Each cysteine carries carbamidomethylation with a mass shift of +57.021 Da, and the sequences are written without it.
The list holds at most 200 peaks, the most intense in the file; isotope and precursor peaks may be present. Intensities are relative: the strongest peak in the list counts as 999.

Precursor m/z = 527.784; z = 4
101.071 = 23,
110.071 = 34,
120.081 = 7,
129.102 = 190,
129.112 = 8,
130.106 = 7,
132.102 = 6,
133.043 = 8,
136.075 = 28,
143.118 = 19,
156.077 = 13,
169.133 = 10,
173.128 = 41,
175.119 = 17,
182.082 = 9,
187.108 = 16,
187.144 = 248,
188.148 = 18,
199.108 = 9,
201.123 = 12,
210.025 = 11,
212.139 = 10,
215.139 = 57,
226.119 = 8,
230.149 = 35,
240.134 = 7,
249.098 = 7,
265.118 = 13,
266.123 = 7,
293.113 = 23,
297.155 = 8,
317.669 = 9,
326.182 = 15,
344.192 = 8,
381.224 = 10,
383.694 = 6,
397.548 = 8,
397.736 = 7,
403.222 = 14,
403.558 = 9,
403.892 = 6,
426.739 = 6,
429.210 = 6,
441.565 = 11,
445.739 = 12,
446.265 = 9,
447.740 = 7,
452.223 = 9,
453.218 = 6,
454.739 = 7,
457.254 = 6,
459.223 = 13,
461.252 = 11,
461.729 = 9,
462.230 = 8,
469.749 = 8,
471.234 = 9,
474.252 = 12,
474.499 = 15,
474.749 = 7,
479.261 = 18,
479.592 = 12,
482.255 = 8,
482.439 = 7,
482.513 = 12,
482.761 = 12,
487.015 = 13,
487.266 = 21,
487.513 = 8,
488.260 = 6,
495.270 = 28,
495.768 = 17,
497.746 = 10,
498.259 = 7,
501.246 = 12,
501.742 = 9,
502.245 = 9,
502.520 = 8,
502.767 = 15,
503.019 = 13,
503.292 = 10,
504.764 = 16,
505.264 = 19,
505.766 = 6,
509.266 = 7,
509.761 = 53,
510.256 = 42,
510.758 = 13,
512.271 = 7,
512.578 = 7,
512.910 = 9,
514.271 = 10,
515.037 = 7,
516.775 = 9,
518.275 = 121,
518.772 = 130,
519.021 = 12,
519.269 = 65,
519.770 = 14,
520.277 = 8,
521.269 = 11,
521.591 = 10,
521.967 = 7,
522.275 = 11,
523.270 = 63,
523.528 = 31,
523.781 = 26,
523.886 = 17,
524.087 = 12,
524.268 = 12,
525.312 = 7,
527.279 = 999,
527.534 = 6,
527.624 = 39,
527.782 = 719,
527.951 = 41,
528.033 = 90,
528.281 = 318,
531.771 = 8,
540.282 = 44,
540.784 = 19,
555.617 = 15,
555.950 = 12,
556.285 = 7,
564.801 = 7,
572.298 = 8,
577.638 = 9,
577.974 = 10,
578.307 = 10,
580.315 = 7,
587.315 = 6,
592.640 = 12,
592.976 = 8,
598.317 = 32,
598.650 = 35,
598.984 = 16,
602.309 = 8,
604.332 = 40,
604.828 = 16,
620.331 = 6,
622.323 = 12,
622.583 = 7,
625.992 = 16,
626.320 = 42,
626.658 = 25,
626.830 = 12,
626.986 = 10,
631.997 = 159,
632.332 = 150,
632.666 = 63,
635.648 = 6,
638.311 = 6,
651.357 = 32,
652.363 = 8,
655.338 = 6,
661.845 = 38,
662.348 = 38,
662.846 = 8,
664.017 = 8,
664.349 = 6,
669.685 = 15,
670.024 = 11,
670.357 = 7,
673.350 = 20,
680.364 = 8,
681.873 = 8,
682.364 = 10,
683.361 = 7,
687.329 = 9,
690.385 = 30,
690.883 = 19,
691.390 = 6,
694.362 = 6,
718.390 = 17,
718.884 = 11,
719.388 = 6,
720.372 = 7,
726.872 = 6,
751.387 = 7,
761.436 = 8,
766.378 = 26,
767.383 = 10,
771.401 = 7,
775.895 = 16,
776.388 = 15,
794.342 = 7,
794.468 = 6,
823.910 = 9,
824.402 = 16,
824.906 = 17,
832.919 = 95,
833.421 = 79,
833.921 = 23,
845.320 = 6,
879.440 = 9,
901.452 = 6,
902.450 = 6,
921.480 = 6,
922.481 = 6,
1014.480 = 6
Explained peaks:
mz,ion
129.112,imm. R
136.075,imm. Y
182.082,y1
187.144,a2
188.148,a2 iso1
212.139,internal-TK-H2O
215.139,b2
230.149,internal-TK
317.669,y5-NH3^2
326.182,y5^2
344.192,internal-TKN
383.694,y6^2
403.222,y10^3
403.558,y10^3 iso1
403.892,y10^3 iso2
429.210,internal-DKAN
441.565,y11^3
447.740,y7^2
452.223,y3
459.223,internal-TKND
474.252,y16^4
474.499,y16^4 iso1
474.749,y16^4 iso2
479.261,y12^3
479.592,y12^3 iso1
502.520,y17^4
502.767,y17^4 iso1
503.019,y17^4 iso2
504.764,y8^2
505.264,y8^2 iso1
505.766,y8^2 iso2
523.270,y4
523.528,p-NH3^4
523.781,p-NH3^4 iso1
527.782,p^4
528.033,p^4 iso1
531.771,y9-NH3^2
540.282,y9^2
540.784,y9^2 iso1
555.617,y14^3
555.950,y14^3 iso1
556.285,y14^3 iso2
598.317,y15^3
598.650,y15^3 iso1
598.984,y15^3 iso2
604.332,y10^2
604.828,y10^2 iso1
631.997,y16^3
632.332,y16^3 iso1
632.666,y16^3 iso2
651.357,y5
652.363,y5 iso1
655.338,b6-H2O
661.845,y11^2
662.348,y11^2 iso1
662.846,y11^2 iso2
669.685,y17^3
670.024,y17^3 iso1
670.357,y17^3 iso2
673.350,b6
718.390,y12^2
720.372,b13-H2O^2
766.378,y6
767.383,y6 iso1
775.895,y13^2
823.910,y14-H2O^2
824.402,y14-NH3^2
824.906,y14-NH3^2 iso1
832.919,y14^2
833.421,y14^2 iso1
833.921,y14^2 iso2
901.452,b8
902.450,b8 iso1
Best candidate: TLTKNDLDKANKDKANRY
ID confidence: confident
Mods: none
Molecular formula: C89H150N28O31
Theoretical neutral mass: 2107.1022 Da
Backbone bonds with an ion: 16 of 17
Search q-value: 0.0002
Protein match: Phosphatidylinositol 3,4,5-trisphosphate 3-phosphatase and dual-specificity protein phosphatase PTEN (PTEN, P60484)
Residues: 319-336
Protein's organism: Homo sapiens
Residues the ladder does not order: N16-R17

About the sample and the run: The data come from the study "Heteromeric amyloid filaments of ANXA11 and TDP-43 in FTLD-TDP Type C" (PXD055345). Source organism: Homo sapiens. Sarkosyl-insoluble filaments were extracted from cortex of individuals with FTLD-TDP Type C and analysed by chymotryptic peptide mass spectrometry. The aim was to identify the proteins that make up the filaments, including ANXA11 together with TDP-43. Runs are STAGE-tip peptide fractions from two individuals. Recorded for this sample: material: prefrontal cortex, sarkosyl-insoluble filament extract; clinical group: FTLD-TDP type C; extract: sarkosyl-insoluble, chymotrypsin digest; fraction: 3. The protease here was chymotrypsin. Spectra were acquired by HCD fragmentation; the instrument was Q Exactive Plus.